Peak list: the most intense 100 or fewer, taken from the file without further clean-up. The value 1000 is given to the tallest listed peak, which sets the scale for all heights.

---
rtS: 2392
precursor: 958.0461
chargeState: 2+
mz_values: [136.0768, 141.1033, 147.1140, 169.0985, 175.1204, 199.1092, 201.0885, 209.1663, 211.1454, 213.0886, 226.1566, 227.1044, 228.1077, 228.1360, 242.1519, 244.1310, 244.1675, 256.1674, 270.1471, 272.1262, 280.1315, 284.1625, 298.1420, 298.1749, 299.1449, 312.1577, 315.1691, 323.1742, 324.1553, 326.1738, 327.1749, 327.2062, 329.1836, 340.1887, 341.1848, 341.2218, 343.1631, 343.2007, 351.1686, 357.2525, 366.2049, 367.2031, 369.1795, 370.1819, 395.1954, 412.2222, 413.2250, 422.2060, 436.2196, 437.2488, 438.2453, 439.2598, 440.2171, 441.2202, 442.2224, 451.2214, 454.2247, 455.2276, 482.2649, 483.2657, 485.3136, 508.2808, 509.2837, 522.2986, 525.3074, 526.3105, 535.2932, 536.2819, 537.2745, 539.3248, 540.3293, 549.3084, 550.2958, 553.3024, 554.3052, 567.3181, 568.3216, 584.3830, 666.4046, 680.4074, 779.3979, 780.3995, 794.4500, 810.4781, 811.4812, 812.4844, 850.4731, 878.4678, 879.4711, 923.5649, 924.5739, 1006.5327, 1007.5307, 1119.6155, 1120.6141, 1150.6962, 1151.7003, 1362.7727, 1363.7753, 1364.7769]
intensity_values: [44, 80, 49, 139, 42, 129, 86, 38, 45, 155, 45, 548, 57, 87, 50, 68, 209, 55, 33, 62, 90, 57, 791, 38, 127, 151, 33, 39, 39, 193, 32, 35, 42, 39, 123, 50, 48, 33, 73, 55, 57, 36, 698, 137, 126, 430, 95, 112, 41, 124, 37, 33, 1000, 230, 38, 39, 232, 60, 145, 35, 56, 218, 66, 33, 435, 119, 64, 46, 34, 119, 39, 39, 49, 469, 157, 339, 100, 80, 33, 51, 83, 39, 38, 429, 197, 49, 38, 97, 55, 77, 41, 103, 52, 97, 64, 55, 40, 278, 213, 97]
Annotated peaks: 141.1033 a2; 147.1140 y1; 169.0985 b2; 199.1092 PE-CO internal; 201.0885 EA internal; 211.1454 IP internal; 213.0886 PD internal; 226.1566 y2-H2O; 227.1044 PE internal; 228.1077 PE internal M+1; 228.1360 VQ internal; 242.1519 QL internal; 244.1675 y2; 256.1674 AAI internal; 270.1471 a3; 272.1262 EAA internal; 280.1315 b3-H2O; 298.1420 b3; 299.1449 b3 M+1; 312.1577 PDV internal; 326.1738 IPD internal; 327.1749 IPD internal M+1; 340.1887 LPE internal; 341.1848 a4; 341.2218 VQL internal; 343.1631 DVQ internal; 351.1686 b4-H2O; 357.2525 y3; 369.1795 b4; 370.1819 b4 M+1; 412.2222 a5; 413.2250 a5 M+1; 422.2060 b5-H2O; 439.2598 LPEV internal; 440.2171 b5; 441.2202 b5 M+1; 442.2224 b5 M+2; 482.2649 PEAAI internal; 483.2657 PEAAI internal M+1; 485.3136 y4; 525.3074 a6; 526.3105 a6 M+1; 535.2932 b6-H2O; 553.3024 b6; 554.3052 b6 M+1; 567.3181 PEVQL internal; 568.3216 PEVQL internal M+1; 584.3830 y5; 810.4781 y7; 811.4812 y7 M+1; 812.4844 y7 M+2; 923.5649 y8; 924.5739 y8 M+1; 1150.6962 y10; 1151.7003 y10 M+1; 1362.7727 y12; 1363.7753 y12 M+1; 1364.7769 y12 M+2
Assignment: APEAAIPDVQLPEVQLPK
Posterior probability: 99%
Formula: C87H143N21O27; Precursor mass error: +16.4 ppm; Matched intensity: 79%; Bonds covered: 13 of 17; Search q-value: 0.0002; Measured neutral mass: 1914.078 Da; Stretches of unproven order: A1-P2, P7-D8, V9-Q10, P12-E13

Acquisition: The study covers Rattus norvegicus and Cavia porcellus. Enzyme: trypsin. The instrument was Q Exactive, and the fragmentation method was HCD.